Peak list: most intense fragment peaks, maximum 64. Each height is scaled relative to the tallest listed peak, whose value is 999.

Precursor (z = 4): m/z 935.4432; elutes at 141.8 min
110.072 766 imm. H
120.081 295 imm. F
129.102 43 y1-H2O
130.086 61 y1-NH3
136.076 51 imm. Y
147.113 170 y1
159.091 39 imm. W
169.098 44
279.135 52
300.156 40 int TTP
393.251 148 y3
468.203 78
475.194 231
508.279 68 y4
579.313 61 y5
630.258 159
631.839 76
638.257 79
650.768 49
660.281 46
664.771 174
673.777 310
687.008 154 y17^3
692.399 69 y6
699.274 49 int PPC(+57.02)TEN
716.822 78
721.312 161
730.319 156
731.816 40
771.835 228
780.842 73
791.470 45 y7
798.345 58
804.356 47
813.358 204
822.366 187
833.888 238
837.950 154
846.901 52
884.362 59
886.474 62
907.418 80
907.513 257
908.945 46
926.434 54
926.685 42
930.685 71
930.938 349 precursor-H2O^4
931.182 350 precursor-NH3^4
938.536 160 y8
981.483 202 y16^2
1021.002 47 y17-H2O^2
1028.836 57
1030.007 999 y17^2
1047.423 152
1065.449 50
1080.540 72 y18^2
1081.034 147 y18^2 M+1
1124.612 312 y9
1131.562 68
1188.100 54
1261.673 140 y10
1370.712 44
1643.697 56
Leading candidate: N(+0.98)LQHYYTYHGSLTTPPC(+57.02)TENVHWFVLADFVK, 45%; NLQ(+0.98)HYYTYHGSLTTPPC(+57.02)TENVHWFVLADFVK, 30%; NLQHYYTYHGSLTTPPC(+57.02)TENVHWFVLADFVK via the M+1 peak, 10%
Protein: Carbonic anhydrase 6 (CA6, P23280) | Residues: 208-238 | Neutral mass: 3737.744 Da

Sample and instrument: The biological source of the sample is Homo sapiens. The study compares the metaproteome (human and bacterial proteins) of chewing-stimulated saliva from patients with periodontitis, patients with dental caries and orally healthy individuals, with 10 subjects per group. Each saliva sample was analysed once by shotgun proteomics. Recorded for this sample: material: stimulated saliva; extract: LysC and trypsin digest; method: nano-LC C18 reversed phase, Q Exactive HF, top12 DDA HCD. Enzyme: trypsin. The method of fragmentation was HCD.